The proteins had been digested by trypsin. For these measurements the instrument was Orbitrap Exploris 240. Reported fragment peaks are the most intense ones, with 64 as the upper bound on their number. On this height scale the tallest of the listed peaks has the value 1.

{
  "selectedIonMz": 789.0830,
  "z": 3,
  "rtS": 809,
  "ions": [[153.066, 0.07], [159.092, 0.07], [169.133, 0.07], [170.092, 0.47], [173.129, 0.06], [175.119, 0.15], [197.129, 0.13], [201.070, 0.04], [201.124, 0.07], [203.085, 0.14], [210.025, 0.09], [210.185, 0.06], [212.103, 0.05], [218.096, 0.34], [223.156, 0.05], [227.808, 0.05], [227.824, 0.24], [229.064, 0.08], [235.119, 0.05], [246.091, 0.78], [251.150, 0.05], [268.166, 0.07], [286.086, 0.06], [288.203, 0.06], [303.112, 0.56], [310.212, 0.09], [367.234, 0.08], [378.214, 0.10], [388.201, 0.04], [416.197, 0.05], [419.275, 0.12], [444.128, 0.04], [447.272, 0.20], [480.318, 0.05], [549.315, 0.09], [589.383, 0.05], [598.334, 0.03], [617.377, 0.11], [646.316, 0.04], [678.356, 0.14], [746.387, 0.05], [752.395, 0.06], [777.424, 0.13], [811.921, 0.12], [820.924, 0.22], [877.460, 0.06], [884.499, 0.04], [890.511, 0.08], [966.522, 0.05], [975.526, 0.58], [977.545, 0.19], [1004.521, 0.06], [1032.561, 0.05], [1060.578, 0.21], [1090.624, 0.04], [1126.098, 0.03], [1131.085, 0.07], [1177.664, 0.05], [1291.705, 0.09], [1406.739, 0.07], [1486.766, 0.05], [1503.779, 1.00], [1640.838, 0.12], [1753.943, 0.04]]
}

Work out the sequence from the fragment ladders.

For the precursor at m/z 789.0830 in charge state 3+, the neutral mass is 2364.227 Da.

The y series goes from the C-terminus, and its starting value is water plus a proton (19.018):
y1 175.119: +156.101 = R
y2 288.203: +113.084 = L/I
y4 549.315: +261.112 = a mass that would fit F + N
y5 678.356: +129.041 = E
y6 777.424: +99.068 = V
y7 890.511: +113.087 = L/I
y8 977.545: +87.034 = S
y9 1090.624: +113.079 = L/I
y10 1177.664: +87.040 = S
y11 1291.705: +114.041 = N
y12 1406.739: +115.034 = D
y13 1503.779: +97.040 = P
y14 1640.838: +137.059 = H
From the last y ion to the whole peptide (MH+): 724.40 = a stretch of undetermined residues

From the N-terminus, the b series, with one proton (1.007) as its origin:
b2 246.091: +245.084 = a mass that would fit M + N
b3 303.112: +57.021 = G
b4 416.197: +113.085 = L/I

Between the cleavages of b 416.197 and y 1640.838, by the precursor mass: 309.21 = a stretch of undetermined residues

Result: <245.084>GL<309.21>HPDNSLSLVE<261.112>LR, incomplete where a mass is shown. Any L could be I.

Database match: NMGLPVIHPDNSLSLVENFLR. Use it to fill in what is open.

- NM: calculated 245.083, observed 245.084
- PVI: calculated 309.205, observed 309.21
- NF: calculated 261.111, observed 261.112
Its calculated mass is 2364.226 Da, and the precursor gives 2364.227.

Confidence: confident, 99%
Peak assignments: y(1) 175.119 | y(2) 288.203 | y(4) 549.315 | y(5) 678.356 | y(6) 777.424 | y(7) 890.511 | y(8) 977.545 | y(9) 1090.624 | y(10) 1177.664 | y(11) 1291.705 | y(12) 1406.739 | y(13) 1503.779 | y(13)++ 752.395 | y(14) 1640.838 | y(14)++ 820.924 | y(15)++ 877.460 | y(17)++ 975.526 | y(19)++ 1060.578 | y(20)++ 1126.098 | b(2) 246.091 | b(3) 303.112 | b(4) 416.197 | y(13)-NH3 1486.766 | y(14)-H2O++ 811.921 | y(17)-H2O++ 966.522 | b(2)-NH3 229.064 | b(3)-NH3 286.086 | a(2) 218.096 | a(4) 388.201 | int PV-CO 169.133 | int SL-CO 173.129 | int PV 197.129 | int SL 201.124 | int IH-CO 223.156 | int HP 235.119 | int IH 251.150 | int GLP 268.166 | int LPV 310.212 | int GLPV 367.234 | int PVIH 447.272